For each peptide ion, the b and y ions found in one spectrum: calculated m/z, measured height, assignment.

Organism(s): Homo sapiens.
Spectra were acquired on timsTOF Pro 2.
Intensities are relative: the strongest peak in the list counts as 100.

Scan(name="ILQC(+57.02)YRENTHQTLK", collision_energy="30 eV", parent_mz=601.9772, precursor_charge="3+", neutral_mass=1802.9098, mz_values=np.array([227.175,313.685,355.234,361.245,417.718,515.265,563.802,626.362,645.333,658.314,722.344,725.349,772.867,789.378,829.409,834.429,841.453,845.920,963.472,1077.515,1126.596,1315.621]), intensity_values=np.array([17.2,8.9,10.5,18.1,14.5,13.0,3.5,5.1,9.0,19.8,12.5,26.2,11.5,100.0,12.5,11.5,6.9,32.2,7.6,7.3,5.4,4.2]), assignment=["b2","y5++","b3","y3","b6++","b4","y9++","y5","y10++","b10++","b11++","y11++","b12++","y12++","b13++","b6","y7","y13++","b7","b8","y9","b10"])

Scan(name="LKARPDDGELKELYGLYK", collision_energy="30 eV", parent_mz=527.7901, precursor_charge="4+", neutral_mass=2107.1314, mz_values=np.array([310.176,398.719,423.260,480.282,491.751,507.287,563.829,612.341,643.345,676.862,714.374,756.429,796.431,814.936,843.446,853.453,885.472,933.983,982.495,1013.567,1095.579,1126.651,1223.674]), intensity_values=np.array([22.6,65.9,62.8,39.8,57.1,68.2,53.1,63.3,80.1,42.5,4.4,100.0,26.5,45.1,46.5,38.9,35.4,54.9,59.3,30.1,42.9,38.9,11.1]), assignment=["y2","b7++","y3","y4","b9++","y8++","y9++","b11++","y5","b12++","y12++","y6","b7","b14++","b15++","b8","y7","y16++","b9","y8","b10","y9","b11"])

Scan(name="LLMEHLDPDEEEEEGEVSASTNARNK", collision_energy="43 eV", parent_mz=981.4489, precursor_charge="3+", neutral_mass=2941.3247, mz_values=np.array([487.258,737.401,790.843,810.877,852.428,861.454,1045.959,1047.554,1076.965,1103.473]), intensity_values=np.array([45.5,40.2,97.3,61.6,51.8,47.3,83.1,77.7,8.0,100.0]), assignment=["b4","b6","b13++","y15++","b7","y8","y19++","y10","b19++","y20++"])

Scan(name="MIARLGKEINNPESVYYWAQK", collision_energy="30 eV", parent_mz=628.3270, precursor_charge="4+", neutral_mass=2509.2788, mz_values=np.array([275.171,346.208,348.179,429.711,479.245,532.288,563.824,585.354,620.845,635.809,642.376,695.351,733.893,770.471,777.409,826.943,858.414,899.513,908.475,957.483,990.006,1012.597,1044.515,1126.640,1173.557,1240.683,1270.610,1337.736]), intensity_values=np.array([10.5,17.7,26.9,13.6,22.5,100.0,19.1,17.0,25.9,23.4,15.7,63.1,60.8,11.0,18.4,26.4,28.9,14.9,17.1,21.2,8.7,7.3,22.7,10.8,19.6,7.2,12.6,13.6]), assignment=["y2","y3","y5++","y6++","y7++","y4","b10++","b5","b11++","y10++","b6","y5","b13++","b7","b14++","b15++","y6","b8","b16++","y7","b17++","b9","y8","b10","y9","b11","y10","b12"])

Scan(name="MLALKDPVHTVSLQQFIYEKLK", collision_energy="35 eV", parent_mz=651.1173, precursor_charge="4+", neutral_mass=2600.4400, mz_values=np.array([245.132,316.169,388.292,397.245,429.253,503.281,517.334,534.808,553.805,557.348,603.339,646.855,655.379,672.375,680.398,703.397,767.427,769.428,793.482,798.953,831.456,867.483,868.496,940.550,965.543,1005.555,1068.609,1107.585,1143.646,1196.667,1205.671,1292.703]), intensity_values=np.array([26.3,43.1,34.7,42.1,40.7,31.6,30.6,48.8,60.9,21.5,55.2,100.0,20.9,45.8,76.8,39.1,46.8,23.6,58.6,27.3,17.8,33.7,23.6,28.6,44.8,24.2,3.7,44.4,24.2,24.9,34.0,22.2]), assignment=["b2","b3","y3","y6++","b4","b9++","y4","y8++","b10++","b5","b11++","b12++","y10++","b6","y5","b13++","b14++","b7","y6","y13++","b15++","y14++","b8","y7","y16++","b9","y8","b19++","y19++","y9","b11","b12"])

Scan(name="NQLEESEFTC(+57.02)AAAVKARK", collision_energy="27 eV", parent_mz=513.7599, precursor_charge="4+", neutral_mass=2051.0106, mz_values=np.array([243.109,303.214,356.193,372.248,374.251,407.767,485.235,487.782,502.346,538.306,601.414,611.840,614.278,672.452,676.361,701.310,719.877,743.489,814.526,830.353,974.556,1075.604]), intensity_values=np.array([24.3,14.1,23.8,22.9,21.9,1.6,27.0,26.6,25.4,100.0,16.0,21.1,12.1,8.1,13.9,1.3,17.1,34.6,11.4,18.1,15.9,6.0]), assignment=["b2","y2","b3","y7++","y3","y8++","b4","y9++","y4","y10++","y5","y11++","b5","y6","y12++","b6","y13++","y7","y8","b7","y9","y10"])

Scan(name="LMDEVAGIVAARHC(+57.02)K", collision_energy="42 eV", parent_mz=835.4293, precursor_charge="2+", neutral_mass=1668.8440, mz_values=np.array([307.143,360.159,444.202,489.201,588.270,600.303,659.307,671.341,716.328,742.378,829.412,841.446,928.481,954.530,1011.552,1070.555,1082.589,1181.657,1226.656,1363.715,1425.727]), intensity_values=np.array([32.7,37.7,35.4,53.9,64.2,50.8,35.4,49.2,43.5,51.6,28.9,67.3,33.1,13.1,100.0,30.4,53.9,16.5,28.9,20.0,33.5]), assignment=["y2","b3","y3","b4","b5","y4","b6","y5","b7","y6","b8","y7","b9","y8","y9","b11","y10","y11","b12","b13","y13"])